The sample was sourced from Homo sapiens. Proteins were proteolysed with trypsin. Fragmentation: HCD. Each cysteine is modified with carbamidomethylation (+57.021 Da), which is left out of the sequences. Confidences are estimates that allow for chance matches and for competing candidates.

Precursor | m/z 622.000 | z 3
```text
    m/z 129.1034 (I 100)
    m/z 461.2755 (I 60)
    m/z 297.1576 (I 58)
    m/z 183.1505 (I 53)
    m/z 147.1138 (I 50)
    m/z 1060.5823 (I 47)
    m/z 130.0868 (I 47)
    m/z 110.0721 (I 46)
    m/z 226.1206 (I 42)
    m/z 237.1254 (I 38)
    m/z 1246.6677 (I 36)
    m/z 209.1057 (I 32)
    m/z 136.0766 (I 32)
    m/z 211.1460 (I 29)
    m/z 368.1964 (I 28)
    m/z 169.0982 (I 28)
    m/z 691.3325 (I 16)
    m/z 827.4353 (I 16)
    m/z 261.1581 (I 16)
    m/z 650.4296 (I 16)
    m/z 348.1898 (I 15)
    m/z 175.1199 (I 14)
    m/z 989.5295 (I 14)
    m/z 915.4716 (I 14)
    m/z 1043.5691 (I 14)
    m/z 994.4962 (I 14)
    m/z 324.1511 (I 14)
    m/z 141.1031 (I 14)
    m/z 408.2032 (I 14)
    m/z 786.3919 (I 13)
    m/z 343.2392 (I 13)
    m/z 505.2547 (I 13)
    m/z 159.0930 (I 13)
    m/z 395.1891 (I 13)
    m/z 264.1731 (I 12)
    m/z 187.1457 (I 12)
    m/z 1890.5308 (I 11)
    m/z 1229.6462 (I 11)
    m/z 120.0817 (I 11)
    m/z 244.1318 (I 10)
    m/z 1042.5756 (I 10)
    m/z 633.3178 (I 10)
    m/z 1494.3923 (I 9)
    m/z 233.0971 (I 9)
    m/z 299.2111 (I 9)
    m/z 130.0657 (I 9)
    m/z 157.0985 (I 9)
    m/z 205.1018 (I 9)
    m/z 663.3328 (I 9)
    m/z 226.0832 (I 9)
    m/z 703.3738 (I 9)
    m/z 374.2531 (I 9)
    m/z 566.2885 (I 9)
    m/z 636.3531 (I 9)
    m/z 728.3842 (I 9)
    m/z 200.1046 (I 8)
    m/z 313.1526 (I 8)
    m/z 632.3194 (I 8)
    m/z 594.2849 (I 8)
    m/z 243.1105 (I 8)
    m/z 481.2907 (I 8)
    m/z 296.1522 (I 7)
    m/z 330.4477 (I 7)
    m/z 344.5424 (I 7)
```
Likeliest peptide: LPAQAHWASGRLDISNK
Confidence: high
Mods: none; Theoretical neutral mass: 1862.9751 Da; Bonds covered: 7 of 16; Protein's organism: Homo sapiens; Precursor neutral mass: 1862.978 Da; Stretches of unproven order: L1-P2, A3-H6, A8-D13
Labelled peaks: 147.1138 -> y1; 261.1581 -> y2; 348.1898 -> y3; 461.2755 -> y4; 1060.5823 -> y10; 1246.6677 -> y11; 827.4353 -> y15++; 211.1460 -> b2; 129.1034 -> y1-H2O; 130.0868 -> y1-NH3; 244.1318 -> y2-NH3; 1042.5756 -> y10-H2O; 1229.6462 -> y11-NH3; 264.1731 -> b3-H2O; 183.1505 -> a2; 297.1576 -> int PAQ; 368.1964 -> int PAQA; 408.2032 -> int AQAH; 505.2547 -> int PAQAH; 691.3325 -> int PAQAHW; 110.0721 -> imm(H); 159.0930 -> imm(W)